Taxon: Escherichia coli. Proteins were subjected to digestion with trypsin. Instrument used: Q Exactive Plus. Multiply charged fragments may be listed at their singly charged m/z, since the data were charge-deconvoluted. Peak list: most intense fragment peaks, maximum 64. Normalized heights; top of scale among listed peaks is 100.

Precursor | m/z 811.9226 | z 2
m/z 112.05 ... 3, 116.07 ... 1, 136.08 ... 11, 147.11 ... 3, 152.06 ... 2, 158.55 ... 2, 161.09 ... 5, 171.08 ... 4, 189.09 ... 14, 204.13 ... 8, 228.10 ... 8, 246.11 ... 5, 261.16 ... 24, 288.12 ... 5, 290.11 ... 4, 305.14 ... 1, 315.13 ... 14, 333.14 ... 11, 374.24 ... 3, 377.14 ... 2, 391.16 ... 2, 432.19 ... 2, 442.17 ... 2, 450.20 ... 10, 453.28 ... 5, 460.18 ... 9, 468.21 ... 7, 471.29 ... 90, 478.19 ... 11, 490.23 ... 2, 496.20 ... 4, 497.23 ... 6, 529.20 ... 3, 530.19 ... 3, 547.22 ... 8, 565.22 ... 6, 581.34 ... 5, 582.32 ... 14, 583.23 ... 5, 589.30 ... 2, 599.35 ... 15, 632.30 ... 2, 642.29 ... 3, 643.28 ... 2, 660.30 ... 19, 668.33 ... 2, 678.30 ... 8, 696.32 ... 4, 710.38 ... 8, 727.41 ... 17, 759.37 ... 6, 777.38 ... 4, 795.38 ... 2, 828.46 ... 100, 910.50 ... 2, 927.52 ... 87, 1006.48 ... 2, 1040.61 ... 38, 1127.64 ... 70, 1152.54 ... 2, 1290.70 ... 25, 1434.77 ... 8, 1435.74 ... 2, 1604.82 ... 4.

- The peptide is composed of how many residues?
  16 residues.

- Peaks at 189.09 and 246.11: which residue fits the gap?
  The spacing of 57.02 matches glycine (G), whose residue mass is 57.02.

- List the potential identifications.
  STGSYSLVTQQPLGGK
Assignment confidence: very strong
Close rivals: -

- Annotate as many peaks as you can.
  136.08 Y immonium, 147.11 y1, 161.09 a2, 171.08 b2-H2O, 189.09 b2, 204.13 y2, 228.10 b3-H2O, 246.11 b3, 261.16 y3, 305.14 a4, 315.13 b4-H2O, 333.14 b4, 374.24 y4, 468.21 a5, 471.29 y5, 478.19 b5-H2O, 496.20 b5, 565.22 b6-H2O, 582.32 y6-NH3, 583.23 b6, 599.35 y6, 668.33 a7, 678.30 b7-H2O, 696.32 b7, 710.38 y7-NH3, 727.41 y7, 777.38 b8-H2O, 795.38 b8, 828.46 y8, 910.50 y9-NH3, 927.52 y9, 1006.48 b10-H2O, 1040.61 y10, 1127.64 y11, 1152.54 b11, 1290.70 y12, 1434.77 y14

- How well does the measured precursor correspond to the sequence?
  Computed m/z 811.9229, giving -0.3 ppm error.